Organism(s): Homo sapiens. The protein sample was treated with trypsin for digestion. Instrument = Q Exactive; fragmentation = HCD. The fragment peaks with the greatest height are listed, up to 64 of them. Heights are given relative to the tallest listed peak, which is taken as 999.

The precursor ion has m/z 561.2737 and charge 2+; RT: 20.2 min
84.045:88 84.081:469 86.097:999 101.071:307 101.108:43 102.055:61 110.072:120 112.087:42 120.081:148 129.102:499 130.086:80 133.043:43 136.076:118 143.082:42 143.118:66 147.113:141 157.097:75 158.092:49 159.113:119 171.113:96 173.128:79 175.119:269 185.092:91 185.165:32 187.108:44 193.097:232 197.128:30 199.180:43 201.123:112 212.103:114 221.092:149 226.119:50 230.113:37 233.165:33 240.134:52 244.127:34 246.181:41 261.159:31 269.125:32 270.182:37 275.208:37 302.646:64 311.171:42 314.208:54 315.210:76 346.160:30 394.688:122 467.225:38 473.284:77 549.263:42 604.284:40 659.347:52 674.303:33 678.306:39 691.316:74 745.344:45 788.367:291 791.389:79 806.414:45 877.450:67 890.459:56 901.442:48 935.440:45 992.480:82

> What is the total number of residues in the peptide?
The peptide has 9 residues.

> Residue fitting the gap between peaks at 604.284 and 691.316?
Measured gap 87.032 versus residue mass 87.032: a match to serine (S).

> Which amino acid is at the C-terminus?
Residue: arginine (R).

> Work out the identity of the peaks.
175.119 is y1 +R, 467.225 is y3 +YE, 604.284 is y4 +H, 302.646 is y4++, 691.316 is y5 +S, 346.160 is y5++, 788.367 is y6 +P, 394.688 is y6++, 221.092 is b2 +GY, 158.092 is y1-NH3, 193.097 is a2, 84.045 is Imm-E-H2O, 86.097 is Imm-L/I, 102.055 is Imm-E, 110.072 is Imm-H, 112.087 is Imm-R-NH3, 136.076 is Imm-Y

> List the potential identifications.
GYLPSHYER 99%

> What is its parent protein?
Pre-mRNA-processing-splicing factor 8 (PRPF8, Q6P2Q9), residues 2250 to 2258.

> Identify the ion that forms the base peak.
m/z 86.097 corresponds to Imm-L/I, i.e. the immonium ion of leucine or isoleucine.

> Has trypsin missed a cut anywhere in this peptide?
No.

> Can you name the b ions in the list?
b2.